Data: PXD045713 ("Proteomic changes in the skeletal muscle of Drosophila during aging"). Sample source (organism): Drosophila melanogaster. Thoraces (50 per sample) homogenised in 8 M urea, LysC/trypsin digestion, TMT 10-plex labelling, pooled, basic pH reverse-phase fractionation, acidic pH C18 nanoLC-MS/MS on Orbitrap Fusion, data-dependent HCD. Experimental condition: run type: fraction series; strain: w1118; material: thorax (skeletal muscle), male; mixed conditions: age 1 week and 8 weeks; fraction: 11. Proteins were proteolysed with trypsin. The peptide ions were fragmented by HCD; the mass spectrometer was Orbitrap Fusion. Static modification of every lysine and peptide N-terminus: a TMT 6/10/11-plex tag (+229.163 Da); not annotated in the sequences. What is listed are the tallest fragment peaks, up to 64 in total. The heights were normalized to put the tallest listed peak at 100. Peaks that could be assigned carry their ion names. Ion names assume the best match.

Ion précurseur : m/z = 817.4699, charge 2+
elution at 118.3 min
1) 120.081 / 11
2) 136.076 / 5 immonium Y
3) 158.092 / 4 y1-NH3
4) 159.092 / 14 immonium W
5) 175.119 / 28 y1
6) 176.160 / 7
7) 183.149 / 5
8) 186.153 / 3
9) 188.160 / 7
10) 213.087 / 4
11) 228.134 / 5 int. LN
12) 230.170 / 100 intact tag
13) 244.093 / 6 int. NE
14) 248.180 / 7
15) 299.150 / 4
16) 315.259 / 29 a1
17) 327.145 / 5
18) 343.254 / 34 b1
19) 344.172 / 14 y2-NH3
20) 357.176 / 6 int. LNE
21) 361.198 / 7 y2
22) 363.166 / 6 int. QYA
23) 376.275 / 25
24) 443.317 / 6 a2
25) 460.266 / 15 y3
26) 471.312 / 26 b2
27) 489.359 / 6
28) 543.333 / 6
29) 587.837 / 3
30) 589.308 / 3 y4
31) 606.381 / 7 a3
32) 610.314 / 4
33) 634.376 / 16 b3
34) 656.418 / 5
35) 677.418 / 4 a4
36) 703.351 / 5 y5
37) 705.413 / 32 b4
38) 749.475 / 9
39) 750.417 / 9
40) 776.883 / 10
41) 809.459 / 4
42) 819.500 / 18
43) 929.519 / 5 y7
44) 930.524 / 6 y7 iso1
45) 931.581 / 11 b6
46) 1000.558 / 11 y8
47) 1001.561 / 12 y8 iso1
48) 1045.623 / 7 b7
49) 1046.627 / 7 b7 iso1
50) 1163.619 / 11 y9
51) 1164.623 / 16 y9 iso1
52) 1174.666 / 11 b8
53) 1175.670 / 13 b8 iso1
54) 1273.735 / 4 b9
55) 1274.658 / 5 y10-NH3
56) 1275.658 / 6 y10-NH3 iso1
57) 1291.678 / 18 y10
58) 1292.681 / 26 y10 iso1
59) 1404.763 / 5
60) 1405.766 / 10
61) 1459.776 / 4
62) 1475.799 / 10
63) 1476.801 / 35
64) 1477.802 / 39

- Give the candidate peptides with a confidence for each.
  IQYAILNEVWR (confidence 0.99)

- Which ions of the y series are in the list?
  y1, y2, y3, y4, y5, y7, y8, y9 and y10.

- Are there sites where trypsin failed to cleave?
  No, none.